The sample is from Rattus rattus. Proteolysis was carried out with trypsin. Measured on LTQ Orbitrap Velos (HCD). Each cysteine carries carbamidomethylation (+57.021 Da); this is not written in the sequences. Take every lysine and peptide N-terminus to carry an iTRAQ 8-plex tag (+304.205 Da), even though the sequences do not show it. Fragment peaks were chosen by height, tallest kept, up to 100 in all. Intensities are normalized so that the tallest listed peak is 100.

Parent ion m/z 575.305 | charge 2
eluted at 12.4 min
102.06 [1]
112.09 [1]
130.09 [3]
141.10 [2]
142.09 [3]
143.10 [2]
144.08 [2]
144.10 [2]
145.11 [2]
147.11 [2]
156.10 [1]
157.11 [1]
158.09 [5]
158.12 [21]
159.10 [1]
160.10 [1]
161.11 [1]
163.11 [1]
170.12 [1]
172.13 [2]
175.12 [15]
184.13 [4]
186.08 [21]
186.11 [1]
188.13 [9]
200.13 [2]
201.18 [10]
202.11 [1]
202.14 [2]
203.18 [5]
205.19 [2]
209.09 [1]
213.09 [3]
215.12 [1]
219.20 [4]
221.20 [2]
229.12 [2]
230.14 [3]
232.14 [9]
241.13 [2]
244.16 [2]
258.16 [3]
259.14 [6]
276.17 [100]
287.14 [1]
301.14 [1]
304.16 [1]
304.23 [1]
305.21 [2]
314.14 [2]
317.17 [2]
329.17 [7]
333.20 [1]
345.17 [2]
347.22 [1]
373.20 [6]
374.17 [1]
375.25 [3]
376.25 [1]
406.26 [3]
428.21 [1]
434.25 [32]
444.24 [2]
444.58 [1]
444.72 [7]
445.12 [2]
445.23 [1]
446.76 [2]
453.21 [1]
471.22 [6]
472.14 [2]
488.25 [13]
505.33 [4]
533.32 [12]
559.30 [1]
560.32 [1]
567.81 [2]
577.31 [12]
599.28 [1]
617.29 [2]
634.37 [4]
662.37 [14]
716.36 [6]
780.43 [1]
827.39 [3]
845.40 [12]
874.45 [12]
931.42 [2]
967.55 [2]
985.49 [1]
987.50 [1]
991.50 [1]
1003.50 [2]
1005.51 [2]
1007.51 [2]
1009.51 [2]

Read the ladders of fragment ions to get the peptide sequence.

From precursor m/z 575.305 and charge 2+, the neutral mass comes to 1148.595 Da.

y series, reading in from the C-terminus, initial value water plus a proton (19.018):
y1 175.12: +156.10 = R
y2 276.17: +101.05 = T
y4 488.25: +212.08 = a gap that could be D + P
y5 617.29: +129.04 = E
y6 716.36: +99.07 = V
End of the y ladder to MH+: 433.24 = E with the terminal +304.21

We read the b series from the N-terminus, starting from a proton (1.007):
b1 434.25: +433.24 = E with the terminal +304.21
b2 533.32: +99.07 = V
b3 662.37: +129.05 = E
b5 874.45: +212.08 = a gap that could be D + P
Interval from the last b ion to the full peptide (MH+ less H2O): 257.14 = a gap that could be R + T

These steps get as far as EVE[212.08 Da]TR, leaving the gaps open.

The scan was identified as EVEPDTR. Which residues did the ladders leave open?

212.08: PD, 212.080 by calculation
Peptide mass: 1148.598 Da (calculated).

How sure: 99%
Labelled peaks:
| m/z | ion |
|---|---|
| 175.12 | y1 +R |
| 276.17 | y2 +T |
| 488.25 | y4 +PD |
| 617.29 | y5 +E |
| 716.36 | y6 +V |
| 434.25 | b1 +E |
| 533.32 | b2 +V |
| 662.37 | b3 +E |
| 874.45 | b5 +PD |
| 157.11 | y1-H2O |
| 158.09 | y1-NH3 |
| 258.16 | y2-H2O |
| 259.14 | y2-NH3 |
| 374.17 | y3-NH3 |
| 471.22 | y4-NH3 |
| 599.28 | y5-H2O |
| 406.26 | a1 |
| 505.33 | a2 |
| 634.37 | a3 |
| 213.09 | PD internal |
| 229.12 | VE internal |
| 314.14 | PDT internal |
| 102.06 | imm E |
| 112.09 | imm R-NH3 |
| 305.21 | tag ion |